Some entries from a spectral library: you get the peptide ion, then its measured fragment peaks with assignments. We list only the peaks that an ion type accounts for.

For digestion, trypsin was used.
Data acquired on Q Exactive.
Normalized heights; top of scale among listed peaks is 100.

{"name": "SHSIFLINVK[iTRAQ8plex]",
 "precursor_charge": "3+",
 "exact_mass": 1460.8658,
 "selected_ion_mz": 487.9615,
 "peaks": [[110.071,29.98,"imm H"],[225.097,57.62,"b2"],[228.134,4.94,"internal-IN"],[294.119,22.06,"b3-H2O"],[305.210,7.11,"tag ion"],[312.131,34.79,"b3"],[397.220,4.27,"a4"],[407.204,24.13,"b4-H2O"],[425.216,30.74,"b4"],[451.314,100.00,"y1"],[544.287,12.79,"a5"],[550.384,20.15,"y2"],[554.272,20.23,"b5-H2O"],[572.280,48.02,"b5"],[647.400,18.03,"y3-NH3"],[657.371,6.16,"a6"],[664.420,16.85,"y3"],[667.353,20.47,"b6-H2O"],[685.360,39.94,"b6"]]}
Match confidence: 99%

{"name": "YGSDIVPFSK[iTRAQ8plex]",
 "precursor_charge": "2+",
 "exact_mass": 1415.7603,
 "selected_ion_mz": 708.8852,
 "peaks": [[136.075,48.29,"imm Y"],[201.122,4.59,"internal-DI-CO"],[221.092,26.20,"b2"],[229.117,11.41,"internal-DI"],[242.077,11.11,"internal-GSD-H2O"],[260.087,16.39,"internal-GSD"],[305.209,5.85,"tag ion"],[308.123,6.42,"b3"],[373.170,16.64,"internal-GSDI"],[405.139,17.90,"b4-H2O"],[423.150,45.09,"b4"],[451.313,17.63,"y1"],[508.239,34.52,"a5"],[536.234,6.06,"b5"],[538.346,25.78,"y2"],[685.414,12.88,"y3"],[782.465,100.00,"y4"],[881.531,13.94,"y5"]]}
Match confidence: 99%

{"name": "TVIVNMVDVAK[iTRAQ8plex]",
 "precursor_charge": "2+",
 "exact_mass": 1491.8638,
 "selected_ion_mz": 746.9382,
 "peaks": [[173.128,65.72,"a2"],[185.164,13.93,"internal-VI-CO"],[201.123,100.00,"b2"],[213.159,16.42,"internal-VI"],[214.118,13.23,"internal-VN"],[246.090,10.71,"internal-NM"],[305.211,14.45,"tag ion"],[314.207,38.79,"b3"],[327.202,12.84,"internal-IVN"],[345.159,13.34,"internal-VNM"],[451.315,56.84,"y1"],[522.352,31.79,"y2"],[621.420,17.35,"y3"],[736.448,26.42,"y4"],[835.511,19.12,"y5"],[966.549,7.86,"y6"],[1080.605,12.96,"y7"]]}
Match confidence: 99%